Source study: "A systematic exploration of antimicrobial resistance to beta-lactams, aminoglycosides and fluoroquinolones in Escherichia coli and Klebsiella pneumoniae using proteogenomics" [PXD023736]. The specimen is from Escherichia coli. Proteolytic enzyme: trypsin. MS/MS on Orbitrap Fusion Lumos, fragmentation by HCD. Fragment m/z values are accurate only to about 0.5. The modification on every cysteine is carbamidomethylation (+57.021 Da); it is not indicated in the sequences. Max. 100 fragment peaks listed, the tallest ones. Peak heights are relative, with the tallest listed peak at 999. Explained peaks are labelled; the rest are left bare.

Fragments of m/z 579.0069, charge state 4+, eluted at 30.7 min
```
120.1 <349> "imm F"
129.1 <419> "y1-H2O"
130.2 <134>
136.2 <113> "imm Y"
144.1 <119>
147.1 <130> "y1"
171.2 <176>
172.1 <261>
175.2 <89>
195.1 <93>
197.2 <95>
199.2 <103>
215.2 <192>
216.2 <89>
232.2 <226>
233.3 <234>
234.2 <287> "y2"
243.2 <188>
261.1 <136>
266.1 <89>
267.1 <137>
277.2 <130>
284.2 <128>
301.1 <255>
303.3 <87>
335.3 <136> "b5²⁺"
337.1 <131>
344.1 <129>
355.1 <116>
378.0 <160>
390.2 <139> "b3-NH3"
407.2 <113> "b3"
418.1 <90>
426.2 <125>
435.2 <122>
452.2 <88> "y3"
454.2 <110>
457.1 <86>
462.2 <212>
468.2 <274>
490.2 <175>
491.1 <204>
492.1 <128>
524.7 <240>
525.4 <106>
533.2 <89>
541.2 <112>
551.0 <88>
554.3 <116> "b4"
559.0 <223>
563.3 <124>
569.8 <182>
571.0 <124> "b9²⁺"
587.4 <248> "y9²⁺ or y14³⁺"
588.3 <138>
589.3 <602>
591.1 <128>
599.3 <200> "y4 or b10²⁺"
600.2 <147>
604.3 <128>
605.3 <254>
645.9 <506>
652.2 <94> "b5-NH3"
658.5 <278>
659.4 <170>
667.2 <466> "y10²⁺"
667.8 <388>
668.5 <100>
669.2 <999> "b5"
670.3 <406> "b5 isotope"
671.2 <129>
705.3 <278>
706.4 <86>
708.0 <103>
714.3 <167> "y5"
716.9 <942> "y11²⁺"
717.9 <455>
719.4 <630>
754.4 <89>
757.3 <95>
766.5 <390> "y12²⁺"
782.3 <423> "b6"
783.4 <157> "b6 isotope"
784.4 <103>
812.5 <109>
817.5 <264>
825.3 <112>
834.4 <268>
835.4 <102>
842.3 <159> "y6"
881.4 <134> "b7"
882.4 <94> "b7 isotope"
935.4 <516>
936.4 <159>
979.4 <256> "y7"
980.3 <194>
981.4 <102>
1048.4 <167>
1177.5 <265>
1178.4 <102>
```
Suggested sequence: KYDM[+15.9949]DLVVCGHHQDFW[+31.9898]SK
Estimated confidence: 90%
Formula: C101H145N27O32S2
Error: -0.2 ppm
Intensity explained: 35%
Backbone bonds with an ion: 13 of 17
From protein: Universal stress protein A (uspA, P0AED2)
Observed mass: 2311.998 Da